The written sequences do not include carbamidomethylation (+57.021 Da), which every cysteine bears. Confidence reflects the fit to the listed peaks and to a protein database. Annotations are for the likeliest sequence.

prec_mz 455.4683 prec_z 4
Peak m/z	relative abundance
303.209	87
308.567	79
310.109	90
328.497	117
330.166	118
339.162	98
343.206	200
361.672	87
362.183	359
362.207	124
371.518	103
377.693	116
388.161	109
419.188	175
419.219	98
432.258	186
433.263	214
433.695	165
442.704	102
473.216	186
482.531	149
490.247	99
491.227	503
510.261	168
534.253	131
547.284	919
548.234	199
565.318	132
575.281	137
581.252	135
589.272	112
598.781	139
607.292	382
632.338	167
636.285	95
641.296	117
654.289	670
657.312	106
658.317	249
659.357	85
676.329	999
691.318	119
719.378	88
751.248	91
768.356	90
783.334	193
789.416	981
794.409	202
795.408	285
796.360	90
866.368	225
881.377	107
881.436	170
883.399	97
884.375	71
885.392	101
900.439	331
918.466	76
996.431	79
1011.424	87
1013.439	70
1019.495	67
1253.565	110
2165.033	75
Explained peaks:
- y2 +RK, 303.209
- y3 +E, 432.258
- y4 +D, 547.284
- y5 +E, 676.329
- y6 +L, 789.416
- y7 +E, 918.466
- y8 +T, 1019.495
- y8^2, 510.261
- y5-18, 658.317
- y7-18, 900.439
- b3-17, 362.183
- b4-18, 490.247
- b4-17, 491.227
- b5-17, 654.289
- b6-17, 783.334
- b7-18, 883.399
- b7-17, 884.375
- b8-17, 1013.439
Candidate: QLHEYETELEDERK
Confidence: very strong, 99%
Other possibilities: n/a
Monoisotopic mass: 1817.8432 Da | Matched intensity: 50% | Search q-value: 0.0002 | From protein: Myosin-11 (MYH11, P35749) | Taxon: Homo sapiens | Residues whose order the peaks leave open: Q1-E6, R13-K14

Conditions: The sample originates from Homo sapiens. The proteins underwent trypsin digestion. Acquisition was done on timsTOF Pro. Fragment peaks have been charge-reduced to 1+ wherever their charge could be determined.